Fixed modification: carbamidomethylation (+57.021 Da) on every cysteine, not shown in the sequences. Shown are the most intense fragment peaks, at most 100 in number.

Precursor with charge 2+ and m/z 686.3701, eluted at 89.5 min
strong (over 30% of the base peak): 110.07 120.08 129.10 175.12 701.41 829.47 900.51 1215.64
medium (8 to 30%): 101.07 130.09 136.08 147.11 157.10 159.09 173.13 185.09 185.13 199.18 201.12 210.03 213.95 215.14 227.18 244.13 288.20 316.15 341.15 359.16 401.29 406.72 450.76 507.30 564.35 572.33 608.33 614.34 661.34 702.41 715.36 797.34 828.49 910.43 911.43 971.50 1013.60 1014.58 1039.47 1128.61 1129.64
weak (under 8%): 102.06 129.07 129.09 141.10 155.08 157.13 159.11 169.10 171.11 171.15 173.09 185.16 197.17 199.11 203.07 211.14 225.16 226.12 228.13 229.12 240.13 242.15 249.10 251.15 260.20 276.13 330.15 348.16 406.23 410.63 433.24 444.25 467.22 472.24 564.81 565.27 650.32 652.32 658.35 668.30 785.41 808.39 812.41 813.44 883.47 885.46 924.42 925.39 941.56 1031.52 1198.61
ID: GVSDLAQHYLIR
Conf.: 99%
Lower-ranked matches: nothing close
Monoisotopic mass: 1370.7306 Da | Error: -3.6 ppm | Backbone bonds with an ion: 10 of 11 | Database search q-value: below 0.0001 | Order not fixed by the main ion series: G1-V2
Interpreted peaks:
175.12	y1
288.20	y2
401.29	y3
564.35	y4
701.41	y5
829.47	y6
900.51	y7
450.76	y7 2+
1013.60	y8
507.30	y8 2+
1128.61	y9
564.81	y9 2+
1215.64	y10
608.33	y10 2+
157.10	b2
244.13	b3
359.16	b4
472.24	b5
808.39	b8
406.72	y6-NH3 2+
1198.61	y10-NH3
226.12	b3-H2O
341.15	b4-H2O
129.10	a2
444.25	a5
157.13	internal-LA-CO
185.13	internal-LA
199.18	internal-LI-CO
201.12	internal-DL-CO
203.07	internal-SD
227.18	internal-LI
229.12	internal-DL
316.15	internal-SDL
101.07	imm Q
110.07	imm H
136.08	imm Y

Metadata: Sample species: Dreissena rostriformis bugensis. Experimental condition: material: digestive gland. Proteins were cut into peptides with trypsin. The mass spectrometer used for acquisition was Q Exactive HF-X.